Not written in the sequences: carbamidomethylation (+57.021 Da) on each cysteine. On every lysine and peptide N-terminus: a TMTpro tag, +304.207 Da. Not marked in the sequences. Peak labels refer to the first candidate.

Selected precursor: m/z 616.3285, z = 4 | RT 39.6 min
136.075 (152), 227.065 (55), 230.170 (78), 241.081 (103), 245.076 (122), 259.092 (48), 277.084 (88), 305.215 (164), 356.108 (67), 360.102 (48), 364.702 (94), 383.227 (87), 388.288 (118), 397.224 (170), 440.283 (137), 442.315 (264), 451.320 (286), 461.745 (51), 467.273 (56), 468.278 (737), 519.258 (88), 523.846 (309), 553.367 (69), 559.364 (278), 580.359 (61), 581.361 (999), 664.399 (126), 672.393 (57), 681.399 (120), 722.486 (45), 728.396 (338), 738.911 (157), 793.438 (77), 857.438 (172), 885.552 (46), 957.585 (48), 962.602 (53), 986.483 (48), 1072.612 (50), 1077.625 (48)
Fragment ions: 451.320 (y(1) +K) | 442.315 (y(2)++ +K) | 523.846 (y(3)++ +Y) | 559.364 (y(4)++ +A) | 681.399 (y(6)++ +ED) | 738.911 (y(7)++ +D) | 468.278 (b(1) +Y) | 581.361 (b(2) +L) | 728.396 (b(3) +M[Oxidation]) | 857.438 (b(4) +E) | 986.483 (b(5) +E) | 672.393 (y(6)-H2O++) | 664.399 (b(3)-CH4SO) | 793.438 (b(4)-CH4SO) | 440.283 (a(1)) | 553.367 (a(2)) | 227.065 (ED-H2O internal) | 241.081 (EE-H2O internal) | 245.076 (ED internal) | 259.092 (EE internal) | 277.084 (M[Oxidation]E internal) | 360.102 (DED internal) | 136.075 (immonium Y) | 305.215 (tag ion)
Best candidate: YLM[Oxidation]EEDEDAYKK 0.99
Elemental formula: C91[13C]21H175N17[15N]6O35S
Precursor mass error: -0.8 ppm
Share of listed intensity explained: 81%
Cleavages seen: 10 of 11
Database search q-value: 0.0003
From protein: Large ribosomal subunit protein uL18 (RPL5, P46777)
Location: 210-221
Order not fixed by the main ion series: E7-D8

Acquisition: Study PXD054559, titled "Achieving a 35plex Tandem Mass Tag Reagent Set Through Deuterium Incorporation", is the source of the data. This one is from Homo sapiens. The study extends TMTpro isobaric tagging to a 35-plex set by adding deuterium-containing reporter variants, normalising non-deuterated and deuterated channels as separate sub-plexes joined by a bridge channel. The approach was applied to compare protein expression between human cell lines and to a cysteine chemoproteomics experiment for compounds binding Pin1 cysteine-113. Recorded for this sample: material: cells. enzyme=trypsin. Fragmentation technique: HCD.